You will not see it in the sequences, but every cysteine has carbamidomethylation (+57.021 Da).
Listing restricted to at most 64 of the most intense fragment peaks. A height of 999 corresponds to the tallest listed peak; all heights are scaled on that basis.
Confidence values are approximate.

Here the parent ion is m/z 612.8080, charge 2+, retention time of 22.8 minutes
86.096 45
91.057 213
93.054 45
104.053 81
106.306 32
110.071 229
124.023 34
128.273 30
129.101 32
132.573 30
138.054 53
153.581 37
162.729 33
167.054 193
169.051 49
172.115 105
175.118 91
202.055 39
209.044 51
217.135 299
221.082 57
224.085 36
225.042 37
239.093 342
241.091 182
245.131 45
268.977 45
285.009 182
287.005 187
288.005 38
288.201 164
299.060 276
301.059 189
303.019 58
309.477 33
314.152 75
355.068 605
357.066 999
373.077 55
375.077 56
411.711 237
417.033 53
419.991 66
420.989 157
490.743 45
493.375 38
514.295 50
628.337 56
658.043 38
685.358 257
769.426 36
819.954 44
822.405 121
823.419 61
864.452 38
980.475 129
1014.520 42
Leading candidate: MLSAHGNPELR, probability 99%
Molecular formula: C51H85N17O16S
Bonds covered: 7 of 10
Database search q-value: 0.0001
Species: Nitrospira moscoviensis
Measured neutral mass: 1223.601 Da
Labelled peaks:
217.14: a2+
685.36: y6+
411.71: y7++
110.07: immonium H
288.20: y2+
980.48: y9+
175.12: y1+
104.05: immonium M
314.15: b3-H2O+
628.34: y5+
514.30: y4+
245.13: b2+
86.10: immonium L/I
490.74: y9++

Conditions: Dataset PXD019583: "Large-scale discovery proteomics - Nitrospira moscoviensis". Derived from Nitrospira moscoviensis. Peptides were produced with trypsin as the protease. These spectra were measured on Q Exactive.